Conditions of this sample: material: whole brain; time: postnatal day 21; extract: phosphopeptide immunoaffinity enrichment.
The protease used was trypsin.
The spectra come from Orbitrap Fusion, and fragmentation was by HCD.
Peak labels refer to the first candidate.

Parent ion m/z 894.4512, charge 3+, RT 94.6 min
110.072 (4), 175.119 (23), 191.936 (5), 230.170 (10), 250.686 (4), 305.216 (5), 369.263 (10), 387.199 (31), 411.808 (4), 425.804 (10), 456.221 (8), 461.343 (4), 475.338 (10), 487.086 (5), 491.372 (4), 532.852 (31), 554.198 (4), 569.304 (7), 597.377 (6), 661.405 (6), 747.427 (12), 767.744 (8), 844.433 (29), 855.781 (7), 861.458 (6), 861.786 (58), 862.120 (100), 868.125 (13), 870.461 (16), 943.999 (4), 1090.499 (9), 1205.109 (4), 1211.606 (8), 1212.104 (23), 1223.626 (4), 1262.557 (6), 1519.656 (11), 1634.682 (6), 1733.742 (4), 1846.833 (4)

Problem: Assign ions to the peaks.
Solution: y1 at 175.119, tag ion at 305.216, b1++ at 369.263, y3 at 387.199, b2++ at 425.804, y4-H3PO4 at 456.221, b3++ at 475.338, b4++ at 532.852, y4 at 554.198, y5-H3PO4 at 569.304, b5++ at 597.377, b6++ at 661.405, b8++ at 747.427, y7-H3PO4 at 844.433, b10-H2O++ at 861.458, prec-H3PO4+++ at 861.786, prec-H3PO4+++ 13C at 862.120, b10++ at 870.461, b11++ at 943.999, y9-H3PO4 at 1090.499, b16-H3PO4++ at 1205.109, y11-H3PO4 at 1262.557, y13-H3PO4 at 1519.656, y14-H3PO4 at 1634.682, y15-H3PO4 at 1733.742, y16-H3PO4 at 1846.833

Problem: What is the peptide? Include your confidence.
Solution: (+304.21)-K(+304.21)IVDEQGDMDFQIS(+79.97)PDR (confidence 99%)

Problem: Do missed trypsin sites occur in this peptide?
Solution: Missed cleavage count: 1; located after K1.

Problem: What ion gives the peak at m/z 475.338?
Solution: The peak at m/z 475.338 belongs to b3++, i.e. the first 3 residues (KIV), charge 2+.

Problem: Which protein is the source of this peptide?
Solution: Ankyrin-2 (Ank2, Q8C8R3), residues 2077 to 2093.